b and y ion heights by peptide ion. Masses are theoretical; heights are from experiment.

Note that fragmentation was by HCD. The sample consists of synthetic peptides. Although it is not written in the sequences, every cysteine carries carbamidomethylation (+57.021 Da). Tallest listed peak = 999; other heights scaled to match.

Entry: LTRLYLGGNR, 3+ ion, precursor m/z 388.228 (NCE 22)
173.595; 10 y3^2+
175.119; 20 y1
202.106; 50 y4^2+
215.139; 10 b2
258.648; 80 y5^2+
289.162; 20 y2
324.197; 80 b5^2+
346.183; 100 y3
371.240; 40 b3
380.739; 20 b6^2+
403.205; 999 y4
474.772; 110 y8^2+
484.324; 70 b4
516.289; 230 y5
525.296; 509 y9^2+
647.388; 500 b5
679.352; 10 y6
760.472; 40 b6

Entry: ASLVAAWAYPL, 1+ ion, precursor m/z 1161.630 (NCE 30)
229.155; 639 y2
272.160; 130 b3
371.229; 350 b4
392.218; 330 y3
442.266; 619 b5
513.303; 519 b6
699.382; 759 b7
770.420; 999 b8
933.483; 450 b9

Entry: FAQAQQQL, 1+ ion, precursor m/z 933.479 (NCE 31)
132.102; 50 y1
219.113; 250 b2
260.160; 150 y2
347.171; 999 b3
388.219; 120 y3
418.208; 539 b4
516.278; 60 y4
546.267; 320 b5
674.326; 240 b6
802.384; 90 b7

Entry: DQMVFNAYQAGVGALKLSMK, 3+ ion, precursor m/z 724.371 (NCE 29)
147.113; 184 y1
244.093; 999 b2
365.185; 79 y3
375.133; 473 b3
474.202; 131 b4
478.269; 53 y4
601.850; 53 y12^2+
606.364; 53 y5
683.382; 158 y13^2+
718.900; 131 y14^2+
775.922; 263 y15^2+
847.507; 184 y8
849.456; 841 y16^2+
898.990; 394 y17^2+
946.575; 53 y9
964.510; 394 y18^2+
1003.597; 158 y10
1074.634; 105 y11
1202.693; 79 y12
1365.756; 26 y13

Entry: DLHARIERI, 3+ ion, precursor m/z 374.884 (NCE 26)
229.118; 20 b2
288.203; 10 y2
297.161; 10 b5^2+
343.719; 20 y5^2+
366.177; 30 b3
379.238; 350 y6^2+
417.246; 10 y3
447.767; 999 y7^2+
504.309; 40 y8^2+
530.330; 20 y4

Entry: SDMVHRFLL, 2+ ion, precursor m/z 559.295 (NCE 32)
132.102; 60 y1
203.066; 180 b2
245.186; 50 y2
334.107; 300 b3
343.211; 260 y5^2+
363.671; 160 b6^2+
392.745; 90 y6^2+
433.175; 30 b4
437.205; 230 b7^2+
458.265; 160 y7^2+
493.747; 110 b8^2+
515.779; 70 y8^2+
548.355; 270 y4
570.234; 40 b5
685.414; 999 y5
726.335; 120 b6
784.483; 380 y6
873.404; 80 b7
915.523; 190 y7
986.488; 30 b8
1030.550; 20 y8

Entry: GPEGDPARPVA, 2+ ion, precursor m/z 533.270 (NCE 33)
155.081; 180 b2
284.124; 130 b3
286.176; 40 y3
305.687; 20 y6^2+
341.146; 60 b4
390.685; 10 b8^2+
439.212; 20 b9^2+
442.277; 20 y4
456.173; 410 b5
488.746; 40 b10^2+
513.314; 20 y5
610.367; 999 y6
725.394; 40 y7
780.363; 30 b8
782.416; 140 y8
911.458; 110 y9

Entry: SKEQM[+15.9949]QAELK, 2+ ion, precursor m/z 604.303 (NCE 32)
147.113; 656 y1
216.134; 874 b2
260.197; 937 y2
345.177; 375 b3
389.239; 156 y3
410.187; 62 b7^2+
460.277; 250 y4
473.235; 94 b4
474.708; 62 b8^2+
560.787; 343 y9^2+
588.335; 156 y5
620.271; 62 b5
735.371; 281 y6
748.329; 62 b6
819.367; 156 b7
863.429; 375 y7
948.409; 500 b8
992.472; 999 y8
1061.493; 156 b9

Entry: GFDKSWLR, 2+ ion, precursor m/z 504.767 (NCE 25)
175.119; 250 y1
205.097; 260 b2
288.203; 90 y2
320.124; 160 b3
345.208; 310 y5^2+
402.722; 699 y6^2+
448.219; 80 b4
474.282; 260 y3
476.256; 180 y7^2+
535.251; 70 b5
561.314; 999 y4
689.409; 290 y5
721.330; 30 b6
804.436; 519 y6
834.414; 80 b7

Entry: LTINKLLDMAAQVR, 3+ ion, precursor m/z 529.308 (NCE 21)
175.119; 20 y1
215.139; 300 b2
237.145; 30 y4^2+
272.664; 50 y5^2+
274.187; 40 y2
328.223; 30 b3
338.184; 90 y6^2+
395.697; 50 y7^2+
398.768; 30 b7^2+
402.246; 120 y3
452.239; 10 y8^2+
456.282; 160 b8^2+
473.283; 410 y4
521.802; 110 b9^2+
544.320; 340 y5
557.320; 130 b10^2+
570.361; 30 b5
572.829; 60 y10^2+
592.839; 30 b11^2+
629.850; 230 y11^2+
656.868; 10 b12^2+
675.361; 160 y6
683.445; 80 b6
686.392; 999 y12^2+
736.916; 420 y13^2+
790.388; 170 y7
796.529; 70 b7
903.472; 30 y8
911.556; 170 b8
1016.556; 10 y9
1042.597; 40 b9